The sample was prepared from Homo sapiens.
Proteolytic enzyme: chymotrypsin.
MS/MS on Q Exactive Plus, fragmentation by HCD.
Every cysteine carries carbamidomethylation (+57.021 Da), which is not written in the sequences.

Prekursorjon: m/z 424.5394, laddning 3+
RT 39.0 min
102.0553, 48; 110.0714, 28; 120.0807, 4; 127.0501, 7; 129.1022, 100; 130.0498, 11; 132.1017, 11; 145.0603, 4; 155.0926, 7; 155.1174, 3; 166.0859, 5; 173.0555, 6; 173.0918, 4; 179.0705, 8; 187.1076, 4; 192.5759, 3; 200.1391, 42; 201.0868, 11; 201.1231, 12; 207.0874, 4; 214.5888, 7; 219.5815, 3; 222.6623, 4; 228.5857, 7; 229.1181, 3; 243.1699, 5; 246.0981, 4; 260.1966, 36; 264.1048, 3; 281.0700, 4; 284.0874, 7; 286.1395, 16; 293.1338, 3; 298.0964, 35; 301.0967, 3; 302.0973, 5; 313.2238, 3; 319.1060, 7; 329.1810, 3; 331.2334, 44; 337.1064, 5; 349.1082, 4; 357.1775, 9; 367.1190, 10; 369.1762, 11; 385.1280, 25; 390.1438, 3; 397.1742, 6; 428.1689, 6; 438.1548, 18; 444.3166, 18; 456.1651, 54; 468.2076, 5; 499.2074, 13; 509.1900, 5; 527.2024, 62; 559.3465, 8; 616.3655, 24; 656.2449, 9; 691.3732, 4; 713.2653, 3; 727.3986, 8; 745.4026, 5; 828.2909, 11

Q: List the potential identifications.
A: {"HCSAAEGDIAKL": 0.99}

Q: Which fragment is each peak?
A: immonium E (102.0553), immonium H (110.0714), y1 (132.1017), internal-GD-CO (145.0603), internal-GD (173.0555), internal-AE-CO (173.0918), internal-AK (200.1391), internal-AE (201.0868), internal-DI-CO (201.1231), b4-H2O^2+ (219.5815), y4^2+ (222.6623), b4^2+ (228.5857), internal-DI (229.1181), y2-NH3 (243.1699), y2 (260.1966), b5^2+ (264.1048), internal-EGD-H2O (284.0874), internal-GDI (286.1395), b2 (298.0964), internal-CSA-H2O (301.0967), internal-EGD (302.0973), y3-H2O (313.2238), internal-CSA (319.1060), y3 (331.2334), internal-GDIA (357.1775), b3-H2O (367.1190), b3 (385.1280), internal-CSAA (390.1438), a4 (428.1689), b4-H2O (438.1548), y4 (444.3166), b4 (456.1651), a5 (499.2074), b5-H2O (509.1900), b5 (527.2024), y5 (559.3465), y6 (616.3655), b6 (656.2449), b7 (713.2653), y7-H2O (727.3986), y7 (745.4026), b8 (828.2909)

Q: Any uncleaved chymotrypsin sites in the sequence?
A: Missed sites: 0.

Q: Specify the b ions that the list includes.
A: b2, b3, b4, b5, b6, b7 and b8.

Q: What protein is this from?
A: NAD-capped RNA hydrolase NUDT12 (NUDT12, Q9BQG2), residues 17 to 28.